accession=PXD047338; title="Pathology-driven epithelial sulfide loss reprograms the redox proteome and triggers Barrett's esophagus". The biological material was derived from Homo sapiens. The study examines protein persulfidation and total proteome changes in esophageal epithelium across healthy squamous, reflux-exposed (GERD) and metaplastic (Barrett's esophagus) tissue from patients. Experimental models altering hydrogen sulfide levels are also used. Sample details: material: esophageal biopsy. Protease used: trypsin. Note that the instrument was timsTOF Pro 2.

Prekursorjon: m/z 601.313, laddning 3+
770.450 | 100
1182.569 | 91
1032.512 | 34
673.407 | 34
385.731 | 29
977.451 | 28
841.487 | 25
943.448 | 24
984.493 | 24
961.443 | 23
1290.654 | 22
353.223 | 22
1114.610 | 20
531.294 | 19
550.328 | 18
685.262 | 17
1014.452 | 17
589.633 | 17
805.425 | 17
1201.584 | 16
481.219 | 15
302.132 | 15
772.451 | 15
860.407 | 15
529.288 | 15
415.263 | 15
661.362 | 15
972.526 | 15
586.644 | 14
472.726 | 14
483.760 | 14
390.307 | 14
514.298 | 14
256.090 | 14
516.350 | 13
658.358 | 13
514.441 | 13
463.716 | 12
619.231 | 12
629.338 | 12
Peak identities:
mz,ion
673.407,y6
770.450,y7
385.731,y7++
841.487,y8
529.288,y10++
514.298,b6
860.407,b10
961.443,b11
1032.512,b12
943.448,b11-H2O
472.726,b11-NH3++
1182.569,b14-H2O
805.425,b18-H2O++
Ranking:
- LKGSGASSGDTAPAADKLR	probable
Mods: none
Chemical formula: C74H128N24O28
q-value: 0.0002
Protein match: Alpha-1,2-mannosyltransferase ALG9 (ALG9, Q9H6U8)